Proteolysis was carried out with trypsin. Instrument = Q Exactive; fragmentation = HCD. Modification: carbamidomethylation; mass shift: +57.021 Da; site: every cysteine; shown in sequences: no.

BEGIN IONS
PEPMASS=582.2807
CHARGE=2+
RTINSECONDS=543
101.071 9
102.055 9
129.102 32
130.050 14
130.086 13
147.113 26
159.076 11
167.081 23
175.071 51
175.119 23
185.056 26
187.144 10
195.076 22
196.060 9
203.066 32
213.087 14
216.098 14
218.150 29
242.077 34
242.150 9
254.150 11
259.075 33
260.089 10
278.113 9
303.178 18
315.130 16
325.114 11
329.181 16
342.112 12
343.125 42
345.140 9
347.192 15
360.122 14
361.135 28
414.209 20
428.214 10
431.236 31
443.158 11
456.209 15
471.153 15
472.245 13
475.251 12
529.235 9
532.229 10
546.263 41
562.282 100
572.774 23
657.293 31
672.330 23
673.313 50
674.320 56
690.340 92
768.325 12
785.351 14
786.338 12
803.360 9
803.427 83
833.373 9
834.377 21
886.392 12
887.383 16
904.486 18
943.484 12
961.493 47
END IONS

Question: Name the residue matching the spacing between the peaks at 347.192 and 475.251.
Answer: Gap of 128.059 observed, consistent with residue mass 128.059 for glutamine (Q).

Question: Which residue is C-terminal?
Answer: Lysine, i.e. K.

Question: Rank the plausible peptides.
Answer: DSGTLQSQEAK
How sure: secure, 99%
Next best: -

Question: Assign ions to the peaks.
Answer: 101.071 imm(Q); 102.055 imm(E); 129.102 y(1)-H2O; 130.086 y(1)-NH3; 147.113 y(1); 159.076 int. GT; 175.071 a(2); 185.056 b(2)-H2O; 203.066 b(2); 216.098 int. QS; 218.150 y(2); 242.077 b(3)-H2O; 242.150 int. LQ; 260.089 b(3); 329.181 y(3)-H2O; 343.125 b(4)-H2O; 345.140 int. SQE; 347.192 y(3); 361.135 b(4); 456.209 b(5)-H2O; 472.245 y(9)-H2O^2; 475.251 y(4); 562.282 y(5); 672.330 y(6)-H2O; 673.313 y(6)-NH3; 690.340 y(6); 803.427 y(7); 943.484 y(9)-H2O; 961.493 y(9)

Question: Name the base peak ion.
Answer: Ion y(5) is the peak at m/z 562.282: the last 5 residues (SQEAK), charge 1+.

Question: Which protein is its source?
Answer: WASH complex subunit 2A (WASHC2A, Q641Q2), residues 647 to 657 (shared; other genes: 1).

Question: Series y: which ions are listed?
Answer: y1, y2, y3, y4, y5, y6, y7 and y9.